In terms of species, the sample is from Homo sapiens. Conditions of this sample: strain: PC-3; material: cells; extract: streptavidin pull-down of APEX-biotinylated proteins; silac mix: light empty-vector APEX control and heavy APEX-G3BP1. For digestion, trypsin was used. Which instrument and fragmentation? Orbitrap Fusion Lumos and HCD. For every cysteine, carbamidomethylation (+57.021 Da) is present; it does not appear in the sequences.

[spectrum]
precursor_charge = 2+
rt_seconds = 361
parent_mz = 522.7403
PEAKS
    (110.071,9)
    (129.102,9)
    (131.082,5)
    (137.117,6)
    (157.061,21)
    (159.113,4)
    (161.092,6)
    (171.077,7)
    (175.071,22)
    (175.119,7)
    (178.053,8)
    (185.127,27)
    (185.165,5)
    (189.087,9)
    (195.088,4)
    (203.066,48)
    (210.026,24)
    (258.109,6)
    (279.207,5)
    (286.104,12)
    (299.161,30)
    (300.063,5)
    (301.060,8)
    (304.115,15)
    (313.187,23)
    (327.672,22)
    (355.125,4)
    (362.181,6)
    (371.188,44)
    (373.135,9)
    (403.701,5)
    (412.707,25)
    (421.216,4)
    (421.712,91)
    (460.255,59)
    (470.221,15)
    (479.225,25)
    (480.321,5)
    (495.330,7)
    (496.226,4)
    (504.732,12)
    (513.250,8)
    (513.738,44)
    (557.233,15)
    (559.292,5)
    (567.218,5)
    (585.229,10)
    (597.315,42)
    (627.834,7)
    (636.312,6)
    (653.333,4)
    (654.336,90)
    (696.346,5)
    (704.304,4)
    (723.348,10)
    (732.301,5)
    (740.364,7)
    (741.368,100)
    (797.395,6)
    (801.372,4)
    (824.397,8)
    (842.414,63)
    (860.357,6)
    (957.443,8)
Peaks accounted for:
m/z 185.127: y(1)
m/z 313.187: y(2)
m/z 460.255: y(3)
m/z 597.315: y(4)
m/z 299.161: y(4)(2+)
m/z 654.336: y(5)
m/z 327.672: y(5)(2+)
m/z 741.368: y(6)
m/z 371.188: y(6)(2+)
m/z 842.414: y(7)
m/z 421.712: y(7)(2+)
m/z 957.443: y(8)
m/z 479.225: y(8)(2+)
m/z 203.066: b(2)
m/z 304.115: b(3)
m/z 585.229: b(6)
m/z 732.301: b(7)
m/z 860.357: b(8)
m/z 362.181: y(6)-H2O(2+)
m/z 412.707: y(7)-H2O(2+)
m/z 470.221: y(8)-H2O(2+)
m/z 286.104: b(3)-H2O
m/z 373.135: b(4)-H2O
m/z 567.218: b(6)-H2O
m/z 175.071: a(2)
m/z 557.233: a(6)
m/z 704.304: a(7)
m/z 513.738: precursor-H2O(2+)
m/z 161.092: internal-TS-CO
m/z 171.077: internal-TS-H2O
m/z 189.087: internal-TS
m/z 195.088: internal-GH
m/z 110.071: imm H
Suggested sequence: SDTSGHFQR(+10.01) - high, 99%
Molecular formula: C36[13C]6H63N11[15N]4O16
Precursor error: +0.1 ppm
Intensity explained: 80%
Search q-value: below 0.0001
Protein match: Annexin A11 (ANXA11, P50995)
Residues: 328-336
Organism: Homo sapiens
Order taken from the database: none